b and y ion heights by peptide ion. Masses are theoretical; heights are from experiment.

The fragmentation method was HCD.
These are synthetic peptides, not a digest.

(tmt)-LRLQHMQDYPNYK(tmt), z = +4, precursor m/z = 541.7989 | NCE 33
270.173   20 "y2 2+"
375.721   180 "y4 2+"
376.276   300 "y1"
379.557   40 "b7 3+"
417.899   350 "b8 3+"
439.282   60 "b5 2+"
457.253   50 "y5 2+"
472.254   30 "b9 3+"
504.605   20 "b10 3+"
504.802   80 "b6 2+"
539.339   210 "y2"
568.832   80 "b7 2+"
626.345   999 "b8 2+"
653.382   160 "y3"
707.877   330 "b9 2+"
750.435   110 "y4"
813.425   40 "b11 2+"

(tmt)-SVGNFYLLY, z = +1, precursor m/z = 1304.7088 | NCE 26
317.202   40 "b1"
416.271   100 "b2"
473.292   30 "b3"
587.335   110 "b4"
734.403   280 "b5"
897.467   539 "b6"
988.514   10 "y8"
1010.551   899 "b7"
1123.635   999 "b8"

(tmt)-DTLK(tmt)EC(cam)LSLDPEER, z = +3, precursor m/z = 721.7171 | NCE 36
175.119   120 "y1"
304.162   210 "y2"
345.197   60 "b1"
446.245   30 "b2"
458.797   50 "b4 2+"
523.318   80 "b5 2+"
530.257   909 "y4"
559.329   20 "b3"
603.334   100 "b6 2+"
659.876   80 "b7 2+"
703.392   120 "b8 2+"
759.934   60 "b9 2+"
802.911   10 "y11 2+"
817.447   999 "b10 2+"
845.400   30 "y7"
909.977   40 "y13 2+"
930.495   60 "b12 2+"
958.484   10 "y8"
995.016   30 "b13 2+"
1118.515   10 "y9"
1247.557   10 "y10"

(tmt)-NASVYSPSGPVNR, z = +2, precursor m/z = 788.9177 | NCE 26
175.119   410 "y1"
289.162   80 "y2"
344.213   589 "b1"
415.250   629 "b2"
485.283   100 "y4"
502.282   509 "b3"
542.305   120 "y5"
601.351   849 "b4"
629.337   40 "y6"
726.389   689 "y7"
764.414   749 "b5"
813.421   589 "y8"
851.446   999 "b6"
976.485   919 "y9"
1035.531   200 "b8"
1075.553   290 "y10"
1092.552   230 "b9"
1162.585   669 "y11"
1233.622   440 "y12"
1288.673   140 "b11"
1402.716   230 "b12"

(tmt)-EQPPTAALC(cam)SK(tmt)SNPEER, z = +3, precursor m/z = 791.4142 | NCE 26
175.119   500 "y1"
304.162   999 "y2"
359.213   500 "b1"
487.271   999 "b2"
921.993   250 "b13 2+"
943.486   749 "y15 2+"
1035.041   500 "b15 2+"
1099.562   250 "b16 2+"

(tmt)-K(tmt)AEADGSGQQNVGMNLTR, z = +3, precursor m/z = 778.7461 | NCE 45
175.119   999 "y1"
276.167   130 "y2"
294.218   150 "b1 2+"
329.736   90 "b2 2+"
389.251   100 "y3"
394.258   310 "b3 2+"
429.776   70 "b4 2+"
487.290   909 "b5 2+"
503.294   60 "y4"
515.800   290 "b6 2+"
559.316   200 "b7 2+"
587.428   220 "b1"
587.827   230 "b8 2+"
634.334   90 "y5"
651.856   180 "b9 2+"
658.465   70 "b2"
691.356   410 "y6"
715.886   50 "b10 2+"
772.907   50 "b11 2+"
787.508   130 "b3"
790.424   170 "y7"
858.545   50 "b4"
904.467   160 "y8"
973.572   170 "b5"
1032.526   110 "y9"
1117.625   60 "b7"
1217.606   50 "y11"
1361.659   110 "y13"

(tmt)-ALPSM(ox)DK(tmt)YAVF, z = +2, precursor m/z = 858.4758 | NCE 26
301.207   270 "b1"
414.291   699 "b2"
511.344   10 "b3"
598.376   10 "b4"
609.352   80 "b7 2+"
651.834   60 "y9 2+"
690.883   170 "b8 2+"
708.376   60 "y10 2+"
726.402   430 "b9 2+"
775.936   999 "b10 2+"
856.513   450 "y5"
860.439   240 "b6"
971.540   40 "y6"
1118.575   10 "y7"
1205.607   30 "y8"
1302.660   470 "y9"
1415.744   90 "y10"

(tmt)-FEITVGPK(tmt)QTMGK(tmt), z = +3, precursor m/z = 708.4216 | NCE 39
376.276   749 "y1"
377.239   420 "b1"
433.297   440 "y2"
506.281   999 "b2"
564.338   240 "y3"
619.365   420 "b3"
624.381   420 "y7 2+"
652.892   719 "y8 2+"
665.385   310 "y4"
665.910   220 "b8 2+"
720.413   509 "b4"
729.940   170 "b9 2+"
752.950   320 "y10 2+"
780.464   160 "b10 2+"
793.444   230 "y5"
809.492   210 "y11 2+"
819.481   260 "b5"
845.984   80 "b11 2+"
874.013   140 "y12 2+"
874.495   210 "b12 2+"
876.503   280 "b6"
1247.755   100 "y7"
1304.776   120 "y8"

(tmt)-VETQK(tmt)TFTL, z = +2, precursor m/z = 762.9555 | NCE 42
132.102   20 "y1"
233.150   90 "y2"
329.239   999 "b1"
458.281   949 "b2"
522.826   350 "b5 2+"
559.329   579 "b3"
573.350   350 "b6 2+"
646.884   170 "b7 2+"
687.387   440 "b4"
697.408   80 "b8 2+"
838.524   160 "y5"
966.582   60 "y6"
1044.645   10 "b5"
1067.630   110 "y7"
1196.672   120 "y8"

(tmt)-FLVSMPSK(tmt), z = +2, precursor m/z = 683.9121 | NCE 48
376.276   260 "y1"
377.239   999 "b1"
463.308   130 "y2"
490.323   639 "b2"
560.361   539 "y3"
589.391   310 "b3"
676.423   250 "b4"
691.401   70 "y4"
778.433   70 "y5"
807.464   20 "b5"
877.501   20 "y6"
990.586   10 "y7"

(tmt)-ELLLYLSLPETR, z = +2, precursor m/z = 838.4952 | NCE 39
175.119   450 "y1"
276.167   979 "y2"
359.213   999 "b1"
472.297   849 "b2"
502.262   340 "y4"
585.381   929 "b3"
615.346   120 "y5"
698.465   889 "b4"
702.378   240 "y6"
815.462   250 "y7"
861.528   619 "b5"
974.612   320 "b6"
978.525   460 "y8"
1061.644   220 "b7"
1091.609   360 "y9"
1174.729   60 "b8"
1204.694   250 "y10"
1317.778   210 "y11"

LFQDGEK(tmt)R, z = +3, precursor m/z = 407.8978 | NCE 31
175.119   80 "y1"
261.160   40 "b2"
266.692   230 "y2 2+"
359.724   440 "y4 2+"
417.238   230 "y5 2+"
481.267   939 "y6 2+"
532.377   10 "y2"
554.801   999 "y7 2+"
833.468   10 "y5"

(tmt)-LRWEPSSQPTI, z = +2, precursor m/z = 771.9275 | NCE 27
233.150   120 "y2"
330.202   999 "y3"
343.254   30 "b1"
456.269   20 "b5 2+"
458.261   40 "y4"
499.355   30 "b2"
499.785   30 "b6 2+"
543.301   40 "b7 2+"
607.330   849 "b8 2+"
655.856   210 "b9 2+"
685.435   20 "b3"
706.380   739 "b10 2+"
729.378   160 "y7"
814.477   210 "b4"
998.562   30 "b6"
1085.594   60 "b7"
1200.601   10 "y10"
1213.653   529 "b8"

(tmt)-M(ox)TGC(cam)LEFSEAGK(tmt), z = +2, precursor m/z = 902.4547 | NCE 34
376.276   519 "y1"
377.206   450 "b1"
433.297   879 "y2"
434.242   20 "y6 2+"
478.253   120 "b2"
504.334   999 "y3"
535.275   50 "b3"
633.377   350 "y4"
695.305   120 "b4"
720.409   519 "y5"
808.389   70 "b5"
867.477   629 "y6"
937.432   130 "b6"
996.520   280 "y7"
1084.500   50 "b7"
1109.604   160 "y8"
1171.532   40 "b8"
1269.635   70 "y9"
1300.575   30 "b9"
1326.656   290 "y10"
1371.612   20 "b10"
1427.704   150 "y11"